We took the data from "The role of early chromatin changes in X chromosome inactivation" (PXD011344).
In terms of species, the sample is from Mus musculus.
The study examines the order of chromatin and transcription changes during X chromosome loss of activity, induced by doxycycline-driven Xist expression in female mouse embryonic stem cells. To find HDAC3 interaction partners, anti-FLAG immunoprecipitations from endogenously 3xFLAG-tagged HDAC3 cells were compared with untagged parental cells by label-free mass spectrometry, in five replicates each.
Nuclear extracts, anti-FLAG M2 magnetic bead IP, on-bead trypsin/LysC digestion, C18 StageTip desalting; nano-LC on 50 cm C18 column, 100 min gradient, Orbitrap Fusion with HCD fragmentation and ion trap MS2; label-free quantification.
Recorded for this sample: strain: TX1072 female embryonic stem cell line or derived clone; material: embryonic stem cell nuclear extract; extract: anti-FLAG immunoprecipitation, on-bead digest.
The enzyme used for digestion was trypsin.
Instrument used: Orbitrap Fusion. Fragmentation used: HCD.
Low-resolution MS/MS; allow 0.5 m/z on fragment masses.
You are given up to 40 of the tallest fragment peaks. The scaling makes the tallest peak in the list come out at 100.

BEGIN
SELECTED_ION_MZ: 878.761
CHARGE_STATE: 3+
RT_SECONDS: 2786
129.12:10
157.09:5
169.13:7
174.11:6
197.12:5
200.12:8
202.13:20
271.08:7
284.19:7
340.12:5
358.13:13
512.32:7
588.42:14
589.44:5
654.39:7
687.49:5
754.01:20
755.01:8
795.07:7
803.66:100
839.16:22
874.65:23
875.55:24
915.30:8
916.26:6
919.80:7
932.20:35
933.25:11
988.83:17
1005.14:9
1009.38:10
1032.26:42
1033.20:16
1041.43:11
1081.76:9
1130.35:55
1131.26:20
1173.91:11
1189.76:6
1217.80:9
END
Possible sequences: {"NSSSPVSLDAAPPDSVNVYRDQSTK": 0.90}
Mods: none
Molecular formula: C110H176N32O43
Calculated mass: 2633.2569 Da
Share of listed intensity explained: 63%
Bond coverage: 10 of 24
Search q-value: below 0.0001
Source protein: Ubiquitin carboxyl-terminal hydrolase 54 (Usp54, Q8BL06)
Species: Mus musculus
Observed mass: 2633.261 Da
Interpreted peaks: 129.12: y1-H2O, 174.11: a2, 202.13: b2, 271.08: b3-H2O, 358.13: b4-H2O, 754.01: y21^3 or b16-H2O^2, 803.66: y14^2, 839.16: y15^2, 874.65: y16^2, 932.20: y17^2, 988.83: y18^2, 1032.26: y19^2, 1081.76: y20^2, 1130.35: y21^2, 1173.91: y22^2